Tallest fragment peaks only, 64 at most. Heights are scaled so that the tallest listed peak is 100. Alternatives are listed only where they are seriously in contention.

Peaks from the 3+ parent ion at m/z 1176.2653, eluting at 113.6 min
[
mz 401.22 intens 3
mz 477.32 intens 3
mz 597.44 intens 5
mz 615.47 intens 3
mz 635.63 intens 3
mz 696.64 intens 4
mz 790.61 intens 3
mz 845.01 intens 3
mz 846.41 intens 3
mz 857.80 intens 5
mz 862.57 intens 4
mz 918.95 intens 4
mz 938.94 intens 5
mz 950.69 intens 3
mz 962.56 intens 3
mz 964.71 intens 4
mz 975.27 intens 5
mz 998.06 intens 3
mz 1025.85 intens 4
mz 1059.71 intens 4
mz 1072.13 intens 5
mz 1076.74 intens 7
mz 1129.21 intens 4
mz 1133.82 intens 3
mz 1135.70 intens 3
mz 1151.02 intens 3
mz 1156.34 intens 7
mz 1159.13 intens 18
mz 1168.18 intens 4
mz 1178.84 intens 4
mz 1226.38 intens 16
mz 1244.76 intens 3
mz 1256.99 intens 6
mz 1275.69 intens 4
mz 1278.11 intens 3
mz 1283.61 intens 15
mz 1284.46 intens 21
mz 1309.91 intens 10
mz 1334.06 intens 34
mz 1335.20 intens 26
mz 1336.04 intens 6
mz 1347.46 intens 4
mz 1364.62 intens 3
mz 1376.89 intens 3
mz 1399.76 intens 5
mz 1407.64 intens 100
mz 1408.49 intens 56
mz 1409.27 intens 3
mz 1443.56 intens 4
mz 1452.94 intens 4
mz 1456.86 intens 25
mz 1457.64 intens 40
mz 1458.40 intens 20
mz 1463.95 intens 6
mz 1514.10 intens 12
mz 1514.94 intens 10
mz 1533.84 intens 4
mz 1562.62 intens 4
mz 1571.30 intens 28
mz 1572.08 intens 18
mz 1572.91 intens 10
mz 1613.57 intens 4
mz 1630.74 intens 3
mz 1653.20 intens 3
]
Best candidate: TEGVDLVFTDDALWEIASIAAHINSTVQNIGAR (confidence 90%)
Modified residues: none
Elemental formula: C155H244N42O52
Calculated mass: 3525.7740 Da
Precursor error: +0.0 ppm
Matched intensity: 33%
Bonds covered: 7 of 32
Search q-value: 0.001
From protein: ATP-dependent protease ATPase subunit HslU1 (HslU1, Q57VB1)
Neutral mass: 3525.774 Da
Annotated peaks: 1407.64 [y26²⁺], 1334.06 [y25²⁺], 1456.86 [y27²⁺], 1159.13 [y22-H2O²⁺], 1283.61 [y24²⁺], 1309.91 [y12], 1168.18 [y22²⁺], 1562.62 [b14], 962.56 [b9], 615.47 [b6]

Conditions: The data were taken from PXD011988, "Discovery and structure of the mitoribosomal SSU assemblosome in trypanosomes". Material from Trypanosoma brucei brucei TREU927 was analysed. Conditions of this sample: strain: TREU927; material: affinity-purified mitoribosomal small subunit assembly intermediate. The proteins were cleaved with trypsin. Spectra were acquired on LTQ Orbitrap Elite. Expect fragment mass errors of up to 0.5 m/z.